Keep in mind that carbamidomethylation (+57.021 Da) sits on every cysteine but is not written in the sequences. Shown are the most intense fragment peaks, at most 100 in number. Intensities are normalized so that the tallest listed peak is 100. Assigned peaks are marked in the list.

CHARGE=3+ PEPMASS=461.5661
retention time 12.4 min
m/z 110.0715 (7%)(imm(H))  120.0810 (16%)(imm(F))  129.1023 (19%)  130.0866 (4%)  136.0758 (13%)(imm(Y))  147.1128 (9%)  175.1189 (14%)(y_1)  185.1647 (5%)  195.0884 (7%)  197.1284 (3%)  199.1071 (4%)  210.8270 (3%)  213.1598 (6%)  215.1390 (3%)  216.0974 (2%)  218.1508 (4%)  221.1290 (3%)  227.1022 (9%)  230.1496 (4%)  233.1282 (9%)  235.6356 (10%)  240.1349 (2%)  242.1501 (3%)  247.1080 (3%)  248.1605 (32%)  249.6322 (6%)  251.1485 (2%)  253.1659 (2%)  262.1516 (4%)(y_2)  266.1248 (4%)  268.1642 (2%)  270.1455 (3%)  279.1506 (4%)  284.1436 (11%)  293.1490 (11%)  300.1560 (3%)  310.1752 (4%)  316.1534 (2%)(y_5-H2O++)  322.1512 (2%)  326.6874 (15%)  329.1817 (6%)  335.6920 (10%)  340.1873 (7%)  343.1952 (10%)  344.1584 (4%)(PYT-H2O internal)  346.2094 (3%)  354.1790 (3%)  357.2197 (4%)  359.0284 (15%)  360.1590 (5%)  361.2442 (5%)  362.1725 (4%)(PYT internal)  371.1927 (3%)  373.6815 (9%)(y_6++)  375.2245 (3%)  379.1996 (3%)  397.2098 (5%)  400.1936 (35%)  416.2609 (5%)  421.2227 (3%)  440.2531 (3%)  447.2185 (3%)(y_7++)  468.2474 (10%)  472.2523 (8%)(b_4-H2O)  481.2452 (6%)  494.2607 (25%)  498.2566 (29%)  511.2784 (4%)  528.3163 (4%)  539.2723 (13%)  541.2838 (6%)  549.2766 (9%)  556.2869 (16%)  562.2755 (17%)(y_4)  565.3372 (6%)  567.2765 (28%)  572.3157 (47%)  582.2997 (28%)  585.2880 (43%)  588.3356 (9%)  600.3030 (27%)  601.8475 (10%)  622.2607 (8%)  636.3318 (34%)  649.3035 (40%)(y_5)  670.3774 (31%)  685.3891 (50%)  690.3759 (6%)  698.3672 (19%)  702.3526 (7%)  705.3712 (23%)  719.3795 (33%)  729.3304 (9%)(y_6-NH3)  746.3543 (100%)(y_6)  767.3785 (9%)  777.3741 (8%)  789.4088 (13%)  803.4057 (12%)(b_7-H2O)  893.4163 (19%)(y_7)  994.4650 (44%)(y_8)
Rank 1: KPYTFPSYHSR (confidence 0.99)
Modified residues: none
Elemental formula: C65H91N17O17
Explained intensity: 26%
Cleavages seen: 7 of 10
Likely also present: FRGHSIPELQAK [z=3] - 147.11 y_1 | 218.15 y_2 | 346.21 y_3 | 498.26 b_4 | 585.29 b_5 | 588.34 y_5 | 685.39 y_6 | 698.37 b_6

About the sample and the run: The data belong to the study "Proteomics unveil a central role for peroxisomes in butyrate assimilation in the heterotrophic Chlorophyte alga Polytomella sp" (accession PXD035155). Organism of origin: Polytomella sp. SAG 198.80. Experimental condition: strain: SAG 198.80; material: cells; medium: HBP medium with butyrate (1 gC/L); time: exponential growth phase. Proteins were proteolysed with trypsin. Spectra were acquired on Q Exactive HF.